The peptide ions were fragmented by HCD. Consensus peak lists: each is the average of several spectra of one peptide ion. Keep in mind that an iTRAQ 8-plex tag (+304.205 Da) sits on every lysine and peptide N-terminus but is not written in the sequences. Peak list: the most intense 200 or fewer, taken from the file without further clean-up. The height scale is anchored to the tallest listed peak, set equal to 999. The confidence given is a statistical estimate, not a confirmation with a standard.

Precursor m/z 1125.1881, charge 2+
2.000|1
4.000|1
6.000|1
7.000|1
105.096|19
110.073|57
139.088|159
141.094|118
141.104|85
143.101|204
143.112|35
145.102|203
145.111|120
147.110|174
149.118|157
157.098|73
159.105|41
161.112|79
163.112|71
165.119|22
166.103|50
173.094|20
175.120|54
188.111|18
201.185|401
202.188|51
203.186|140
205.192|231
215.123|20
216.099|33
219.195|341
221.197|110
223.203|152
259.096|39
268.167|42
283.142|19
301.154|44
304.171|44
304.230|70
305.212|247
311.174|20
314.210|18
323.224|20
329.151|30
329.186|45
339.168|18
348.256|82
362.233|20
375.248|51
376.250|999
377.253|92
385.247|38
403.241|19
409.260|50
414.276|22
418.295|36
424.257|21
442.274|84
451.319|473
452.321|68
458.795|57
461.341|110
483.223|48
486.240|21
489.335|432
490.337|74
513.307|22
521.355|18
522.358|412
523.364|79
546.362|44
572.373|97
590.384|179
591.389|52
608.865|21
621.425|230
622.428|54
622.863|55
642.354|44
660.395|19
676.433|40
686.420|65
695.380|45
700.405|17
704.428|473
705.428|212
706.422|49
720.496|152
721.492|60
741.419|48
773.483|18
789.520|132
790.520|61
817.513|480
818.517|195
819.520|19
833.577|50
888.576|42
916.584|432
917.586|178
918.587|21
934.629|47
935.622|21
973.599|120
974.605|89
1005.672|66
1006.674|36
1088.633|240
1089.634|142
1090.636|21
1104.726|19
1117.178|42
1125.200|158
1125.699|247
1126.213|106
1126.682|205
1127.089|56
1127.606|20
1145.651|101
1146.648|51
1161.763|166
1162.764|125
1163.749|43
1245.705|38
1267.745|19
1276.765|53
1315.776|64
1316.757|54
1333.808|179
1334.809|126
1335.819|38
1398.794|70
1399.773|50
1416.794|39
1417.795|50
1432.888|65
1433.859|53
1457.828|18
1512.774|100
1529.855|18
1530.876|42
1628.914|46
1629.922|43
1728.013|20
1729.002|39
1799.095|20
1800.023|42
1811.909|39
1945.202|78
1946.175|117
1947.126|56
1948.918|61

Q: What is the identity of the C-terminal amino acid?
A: The residue is lysine (K).

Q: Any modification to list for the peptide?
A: Yes, record deamidation on N8.

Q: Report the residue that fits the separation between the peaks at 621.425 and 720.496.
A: The residue matching the gap of 99.071 is valine (V), residue mass 99.068.

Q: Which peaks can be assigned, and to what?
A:
451.319,y1
522.358,y2
621.425,y3
720.496,y4
833.577,y5
934.629,y6
1005.672,y7
1104.726,y8
1161.763,y9
1276.765,y10
1333.808,y11
1432.888,y12
773.483,y13^2
376.250,b1
489.335,b2
590.384,b3
704.428,b4
817.513,b5
916.584,b6
973.599,b7
1088.633,b8
1145.651,b9
1315.776,b11
1416.794,b12
1728.013,b15
1799.095,b16
1316.757,y11-NH3
572.373,b3-H2O
686.420,b4-H2O
1398.794,b12-H2O
1399.773,b12-NH3
348.256,a1
461.341,a2
676.433,a4
789.520,a5
888.576,a6
1125.200,p^2
145.102,internal AT-CO
157.098,internal VG
173.094,internal AT
216.099,internal TN
311.174,internal LTN-H2O
314.210,internal TIV
329.151,internal VGN[Deamidated]G
329.186,internal LTN
385.247,internal VATI
442.274,internal LTNL
305.212,tag ion
377.253,b1 M+1
452.321,y1 M+1
490.337,b2 M+1
523.364,y2 M+1
591.389,b3 M+1
622.428,y3 M+1
705.428,b4 M+1
706.422,b4 M+2
721.492,y4 M+1
790.520,a5 M+1
818.517,b5 M+1
819.520,b5 M+2
917.586,b6 M+1
918.587,b6 M+2
935.622,y6 M+1
974.605,b7 M+1
1006.674,y7 M+1
1089.634,b8 M+1
1090.636,b8 M+2
1125.699,p^2 M+1
1126.213,p^2 M+2
1146.648,b9 M+1
1162.764,y9 M+1
1163.749,y9 M+2
1334.809,y11 M+1
1335.819,y11 M+2
1417.795,b12 M+1
1729.002,b15 M+1

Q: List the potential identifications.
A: ALTNLVGN[Deamidated]GVATIVVAK 0.99